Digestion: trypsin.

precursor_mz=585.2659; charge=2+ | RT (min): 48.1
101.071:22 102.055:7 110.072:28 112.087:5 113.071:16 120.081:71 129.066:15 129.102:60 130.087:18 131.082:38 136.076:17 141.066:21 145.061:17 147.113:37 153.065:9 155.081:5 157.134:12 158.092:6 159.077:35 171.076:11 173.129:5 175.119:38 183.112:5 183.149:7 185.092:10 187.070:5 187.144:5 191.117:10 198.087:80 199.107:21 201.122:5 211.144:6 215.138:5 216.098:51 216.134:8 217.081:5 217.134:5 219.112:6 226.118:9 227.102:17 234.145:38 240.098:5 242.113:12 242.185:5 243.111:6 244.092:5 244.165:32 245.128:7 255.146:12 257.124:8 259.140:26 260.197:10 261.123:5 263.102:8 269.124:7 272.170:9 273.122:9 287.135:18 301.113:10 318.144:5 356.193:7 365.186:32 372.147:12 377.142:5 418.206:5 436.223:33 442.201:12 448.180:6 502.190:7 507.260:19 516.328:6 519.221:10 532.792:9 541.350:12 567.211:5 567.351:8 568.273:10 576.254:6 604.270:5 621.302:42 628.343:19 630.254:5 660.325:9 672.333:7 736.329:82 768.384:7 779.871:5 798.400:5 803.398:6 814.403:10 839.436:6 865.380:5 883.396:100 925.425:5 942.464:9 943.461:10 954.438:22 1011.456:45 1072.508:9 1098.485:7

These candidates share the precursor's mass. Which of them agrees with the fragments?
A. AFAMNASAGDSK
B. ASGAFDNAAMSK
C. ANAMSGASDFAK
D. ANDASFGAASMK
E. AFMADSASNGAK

Select B (ASGAFDNAAMSK). b and y ions matched in the spectrum: 4 for A, 15 for B, 3 for C, 7 for D and 3 for E.

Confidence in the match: 99%
Assignments:
y1 +K 147.11
y2 +S 234.15
y3 +M 365.19
y4 +A 436.22
y5 +A 507.26
y6 +N 621.30
y7 +D 736.33
y8 +F 883.40
y8^2+ 442.20
y9 +A 954.44
y10 +G 1011.46
y11 +S 1098.49
b2 +AS 159.08
b3 +G 216.10
b4 +A 287.14
y1-H2O 129.10
y1-NH3 130.09
y2-H2O 216.13
y6-NH3 604.27
y8-H2O 865.38
b2-H2O 141.07
b3-H2O 198.09
b4-H2O 269.12
a2 131.08
a4 259.14
int(GA-CO) 101.07
int(GA) 129.07
int(SG) 145.06
int(AF-CO) 191.12
int(AF) 219.11
int(NAA) 257.12
int(FD) 263.10
int(DNA) 301.11
int(AFDN) 448.18
imm. F 120.08